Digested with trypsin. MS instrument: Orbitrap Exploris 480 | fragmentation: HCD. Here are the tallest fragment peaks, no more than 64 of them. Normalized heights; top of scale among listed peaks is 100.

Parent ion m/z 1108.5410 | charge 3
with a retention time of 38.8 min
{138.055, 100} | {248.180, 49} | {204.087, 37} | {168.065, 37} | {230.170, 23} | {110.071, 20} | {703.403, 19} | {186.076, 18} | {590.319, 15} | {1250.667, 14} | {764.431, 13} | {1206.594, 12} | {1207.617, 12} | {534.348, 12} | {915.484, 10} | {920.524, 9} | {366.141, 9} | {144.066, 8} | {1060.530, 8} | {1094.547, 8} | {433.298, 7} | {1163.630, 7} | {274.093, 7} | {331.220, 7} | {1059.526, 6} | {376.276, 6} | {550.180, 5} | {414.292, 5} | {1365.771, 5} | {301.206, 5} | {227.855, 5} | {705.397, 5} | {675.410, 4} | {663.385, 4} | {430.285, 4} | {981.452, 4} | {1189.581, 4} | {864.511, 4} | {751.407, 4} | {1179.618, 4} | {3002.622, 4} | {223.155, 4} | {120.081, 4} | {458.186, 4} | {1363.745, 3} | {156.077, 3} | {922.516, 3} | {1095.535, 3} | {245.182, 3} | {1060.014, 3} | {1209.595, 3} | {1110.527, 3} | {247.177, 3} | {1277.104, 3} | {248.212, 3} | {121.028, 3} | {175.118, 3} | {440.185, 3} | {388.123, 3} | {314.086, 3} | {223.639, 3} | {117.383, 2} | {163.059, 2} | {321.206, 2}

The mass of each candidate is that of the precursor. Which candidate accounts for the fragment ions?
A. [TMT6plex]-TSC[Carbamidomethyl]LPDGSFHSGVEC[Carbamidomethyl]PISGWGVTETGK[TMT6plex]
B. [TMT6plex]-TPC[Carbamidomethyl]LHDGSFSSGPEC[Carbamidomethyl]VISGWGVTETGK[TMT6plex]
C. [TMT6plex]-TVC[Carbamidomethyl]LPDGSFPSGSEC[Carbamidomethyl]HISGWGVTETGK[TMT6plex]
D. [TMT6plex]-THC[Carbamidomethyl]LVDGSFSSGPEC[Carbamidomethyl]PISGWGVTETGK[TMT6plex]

Answer: C
b and y ion matches: 10 for A, 10 for B, 16 for C and 10 for D.

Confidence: 99%
Explained peaks:
376.276 → y1 +K[TMT6plex]
433.298 → y2 +G
534.348 → y3 +T
663.385 → y4 +E
764.431 → y5 +T
920.524 → y7 +GV
1163.630 → y9 +GW
1250.667 → y10 +S
1363.745 → y11 +I
331.220 → b1 +[TMT6plex]-T
430.285 → b2 +V
590.319 → b3 +C[Carbamidomethyl]
703.403 → b4 +L
915.484 → b6 +PD
1059.526 → b8 +GS
1206.594 → b9 +F
675.410 → a4
458.186 → internal-PSGSE
110.071 → imm. H
120.081 → imm. F
230.170 → tag ion